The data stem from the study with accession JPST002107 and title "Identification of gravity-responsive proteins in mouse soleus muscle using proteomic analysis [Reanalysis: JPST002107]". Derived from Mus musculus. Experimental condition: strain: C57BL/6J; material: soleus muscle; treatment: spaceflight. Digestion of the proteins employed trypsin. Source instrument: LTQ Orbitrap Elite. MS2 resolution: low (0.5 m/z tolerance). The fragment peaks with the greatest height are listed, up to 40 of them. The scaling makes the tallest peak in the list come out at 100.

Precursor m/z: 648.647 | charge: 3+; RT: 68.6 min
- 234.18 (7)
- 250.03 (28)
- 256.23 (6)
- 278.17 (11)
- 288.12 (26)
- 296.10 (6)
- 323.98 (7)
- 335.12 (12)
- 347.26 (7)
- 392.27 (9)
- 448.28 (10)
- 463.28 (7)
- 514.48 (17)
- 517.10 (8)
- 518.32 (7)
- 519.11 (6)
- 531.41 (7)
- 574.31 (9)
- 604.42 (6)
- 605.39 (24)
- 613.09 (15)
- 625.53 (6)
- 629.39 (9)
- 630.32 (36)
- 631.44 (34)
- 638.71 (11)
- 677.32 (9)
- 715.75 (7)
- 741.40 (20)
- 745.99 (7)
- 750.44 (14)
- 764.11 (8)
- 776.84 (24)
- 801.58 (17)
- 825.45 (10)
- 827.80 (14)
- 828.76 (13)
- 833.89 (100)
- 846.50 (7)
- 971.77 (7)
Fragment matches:
* 288.12 = y2 +LR
* 514.48 = y4 +PE
* 531.41 = y8++
* 613.09 = y9++ +Y
* 677.32 = y10++ +E
* 741.40 = y11++ +Q
* 776.84 = y12++ +A
* 833.89 = y13++ +N
* 278.17 = b2 +(cam)-GY
* 392.27 = b3 +N
* 463.28 = b4 +A
* 715.75 = b11++
* 574.31 = b5-NH3
What it could be:
#1 (cam)-GYNAQEYYDRIPELR - favoured